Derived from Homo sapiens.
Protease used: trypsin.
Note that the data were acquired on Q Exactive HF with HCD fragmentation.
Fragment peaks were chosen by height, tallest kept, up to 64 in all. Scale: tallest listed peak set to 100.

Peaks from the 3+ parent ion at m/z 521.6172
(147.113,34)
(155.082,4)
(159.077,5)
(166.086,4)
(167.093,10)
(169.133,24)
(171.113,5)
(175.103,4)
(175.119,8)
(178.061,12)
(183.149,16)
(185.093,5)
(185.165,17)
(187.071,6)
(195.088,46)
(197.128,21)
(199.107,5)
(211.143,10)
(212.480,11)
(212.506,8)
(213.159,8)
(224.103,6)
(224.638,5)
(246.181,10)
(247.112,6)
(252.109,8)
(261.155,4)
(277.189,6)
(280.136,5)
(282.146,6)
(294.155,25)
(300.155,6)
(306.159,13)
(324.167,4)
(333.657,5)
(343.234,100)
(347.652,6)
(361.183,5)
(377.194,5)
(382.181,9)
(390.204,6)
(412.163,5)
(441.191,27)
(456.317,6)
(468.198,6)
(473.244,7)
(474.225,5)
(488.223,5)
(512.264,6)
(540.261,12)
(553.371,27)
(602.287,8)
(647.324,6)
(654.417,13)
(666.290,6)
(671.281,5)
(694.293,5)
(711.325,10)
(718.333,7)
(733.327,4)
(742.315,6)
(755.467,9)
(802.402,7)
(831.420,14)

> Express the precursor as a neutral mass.
1561.830 Da [(m/z − 1.00728) × 3].

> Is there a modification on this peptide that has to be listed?
Yes, oxidation on M4.

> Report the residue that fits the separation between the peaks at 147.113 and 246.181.
gap=99.068; residue=valine (V); residue mass=99.068

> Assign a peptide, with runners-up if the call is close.
GHVM(ox)VNGPTTPIPVK (0.99)

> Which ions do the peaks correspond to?
343.234 [y3], 195.088 [b2], 147.113 [y1], 441.191 [b4], 553.371 [y5], 294.155 [b3], 169.133 [int. PV-CO], 197.128 [int. PV], 183.149 [int. PI-CO], 654.417 [y6], 540.261 [b5], 246.181 [y2], 711.325 [b7], 167.093 [a2], 211.143 [int. PI], 755.467 [y7], 277.189 [y5^2], 247.112 [int. VM(ox)], 347.652 [b7-NH3^2], 456.317 [y4], 300.155 [int. PTT], 282.146 [int. PTT-H2O], 512.264 [a5], 647.324 [b7-CH4SO], 377.194 [b4-CH4SO], 694.293 [b7-NH3], 171.113 [int. PT-CO], 199.107 [int. PT], 155.082 [int. GP]

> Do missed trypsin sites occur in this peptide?
No.

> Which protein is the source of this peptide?
Pyruvate carboxylase, mitochondrial (PC, P11498), residues 505 to 519.

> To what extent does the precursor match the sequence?
With a calculated m/z of 521.6168, the error comes to +0.7 ppm.